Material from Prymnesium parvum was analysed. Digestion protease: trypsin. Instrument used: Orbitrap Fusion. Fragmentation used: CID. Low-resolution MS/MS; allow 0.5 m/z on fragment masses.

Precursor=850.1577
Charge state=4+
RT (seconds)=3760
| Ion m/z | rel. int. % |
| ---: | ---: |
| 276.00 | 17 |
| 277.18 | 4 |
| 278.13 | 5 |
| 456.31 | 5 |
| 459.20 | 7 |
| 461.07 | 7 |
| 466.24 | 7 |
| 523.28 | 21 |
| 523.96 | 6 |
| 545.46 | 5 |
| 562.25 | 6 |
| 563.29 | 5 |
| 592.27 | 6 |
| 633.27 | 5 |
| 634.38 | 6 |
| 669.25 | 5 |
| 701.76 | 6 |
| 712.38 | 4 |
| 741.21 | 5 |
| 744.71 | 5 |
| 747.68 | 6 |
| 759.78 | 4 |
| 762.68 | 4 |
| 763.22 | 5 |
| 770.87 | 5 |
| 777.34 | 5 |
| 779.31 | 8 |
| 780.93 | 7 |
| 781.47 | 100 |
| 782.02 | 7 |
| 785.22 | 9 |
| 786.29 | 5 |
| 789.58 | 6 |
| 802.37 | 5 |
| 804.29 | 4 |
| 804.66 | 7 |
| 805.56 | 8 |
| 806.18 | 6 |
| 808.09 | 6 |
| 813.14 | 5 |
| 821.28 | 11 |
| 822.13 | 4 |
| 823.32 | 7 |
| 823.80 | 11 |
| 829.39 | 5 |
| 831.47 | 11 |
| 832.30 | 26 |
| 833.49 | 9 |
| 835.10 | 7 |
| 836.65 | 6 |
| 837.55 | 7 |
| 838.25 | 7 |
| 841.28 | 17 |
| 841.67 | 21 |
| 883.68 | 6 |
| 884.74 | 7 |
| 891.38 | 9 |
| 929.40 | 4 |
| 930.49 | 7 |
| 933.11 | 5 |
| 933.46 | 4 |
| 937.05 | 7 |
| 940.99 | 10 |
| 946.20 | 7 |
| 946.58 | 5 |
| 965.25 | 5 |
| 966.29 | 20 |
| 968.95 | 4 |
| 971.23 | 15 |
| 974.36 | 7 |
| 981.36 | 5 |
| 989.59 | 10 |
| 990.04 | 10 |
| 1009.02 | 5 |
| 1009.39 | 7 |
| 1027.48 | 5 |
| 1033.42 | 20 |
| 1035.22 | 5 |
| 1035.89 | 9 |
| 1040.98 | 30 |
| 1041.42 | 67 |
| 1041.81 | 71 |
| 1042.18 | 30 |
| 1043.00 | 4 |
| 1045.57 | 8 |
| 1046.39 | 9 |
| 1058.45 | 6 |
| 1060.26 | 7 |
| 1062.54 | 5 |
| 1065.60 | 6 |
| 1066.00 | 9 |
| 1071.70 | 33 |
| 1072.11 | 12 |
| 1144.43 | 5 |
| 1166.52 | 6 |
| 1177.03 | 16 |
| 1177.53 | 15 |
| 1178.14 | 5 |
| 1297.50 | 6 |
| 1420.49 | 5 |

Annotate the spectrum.
ion	m/z
y5	562.25
y6 +A	633.27
y8 +GN	804.29
y9 +S	891.38
y11 +PG	1045.57
y11^2	523.28
y17^2	821.28
y20^2 +PAA	940.99
y21^2 +P	989.59
y25^3	823.80
y29^3	971.23
y30^3 +W	1033.42
y31^3 +D	1071.70
b7	829.39
b22^2	1177.03
b22^3	785.22

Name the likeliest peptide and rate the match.
GQDWNEVTFTNKPPAARPGSAQPGSGNATSAQR (near certain)

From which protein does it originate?
HTH cro/C1-type domain-containing protein (AB1Y20_005775, A0AB34J0D0), residues 9 to 41.